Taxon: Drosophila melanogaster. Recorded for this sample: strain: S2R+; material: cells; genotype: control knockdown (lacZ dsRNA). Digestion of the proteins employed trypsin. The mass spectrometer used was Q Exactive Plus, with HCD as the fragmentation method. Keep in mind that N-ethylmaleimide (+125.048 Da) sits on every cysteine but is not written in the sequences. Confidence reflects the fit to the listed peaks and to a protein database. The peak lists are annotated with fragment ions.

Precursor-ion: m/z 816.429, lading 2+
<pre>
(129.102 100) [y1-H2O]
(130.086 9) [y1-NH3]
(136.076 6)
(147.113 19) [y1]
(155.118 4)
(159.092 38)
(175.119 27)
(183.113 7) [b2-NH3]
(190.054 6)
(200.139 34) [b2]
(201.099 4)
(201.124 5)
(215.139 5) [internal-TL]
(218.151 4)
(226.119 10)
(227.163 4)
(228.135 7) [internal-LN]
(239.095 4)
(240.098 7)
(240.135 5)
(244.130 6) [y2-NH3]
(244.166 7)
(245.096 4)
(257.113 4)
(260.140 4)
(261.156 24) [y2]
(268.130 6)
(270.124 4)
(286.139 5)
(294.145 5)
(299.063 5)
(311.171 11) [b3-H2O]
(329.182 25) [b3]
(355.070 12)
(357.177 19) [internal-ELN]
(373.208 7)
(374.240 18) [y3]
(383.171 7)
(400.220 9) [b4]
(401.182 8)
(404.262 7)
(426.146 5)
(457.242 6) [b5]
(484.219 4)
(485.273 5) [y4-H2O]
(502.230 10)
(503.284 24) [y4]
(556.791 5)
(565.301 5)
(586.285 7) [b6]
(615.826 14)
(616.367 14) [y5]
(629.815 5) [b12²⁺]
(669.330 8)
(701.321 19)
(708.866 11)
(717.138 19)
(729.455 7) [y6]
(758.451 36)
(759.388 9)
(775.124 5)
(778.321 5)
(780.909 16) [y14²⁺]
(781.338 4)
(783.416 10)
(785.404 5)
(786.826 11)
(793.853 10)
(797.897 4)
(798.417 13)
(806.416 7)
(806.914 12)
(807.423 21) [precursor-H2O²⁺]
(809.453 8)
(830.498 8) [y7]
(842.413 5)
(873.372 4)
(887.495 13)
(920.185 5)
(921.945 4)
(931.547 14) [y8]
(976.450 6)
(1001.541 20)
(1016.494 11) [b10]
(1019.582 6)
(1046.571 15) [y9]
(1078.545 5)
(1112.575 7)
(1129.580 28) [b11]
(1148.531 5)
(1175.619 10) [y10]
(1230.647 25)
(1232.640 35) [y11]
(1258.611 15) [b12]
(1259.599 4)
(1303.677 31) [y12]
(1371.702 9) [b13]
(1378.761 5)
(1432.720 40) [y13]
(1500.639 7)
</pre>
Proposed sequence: AKEAGEDTTLIELNK [99%]
Elemental formula: C69H118N18O27; Explained intensity: 52%; Cleavages seen: 14 of 14; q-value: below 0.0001; Organism: Drosophila melanogaster; Order not fixed by the main ion series: none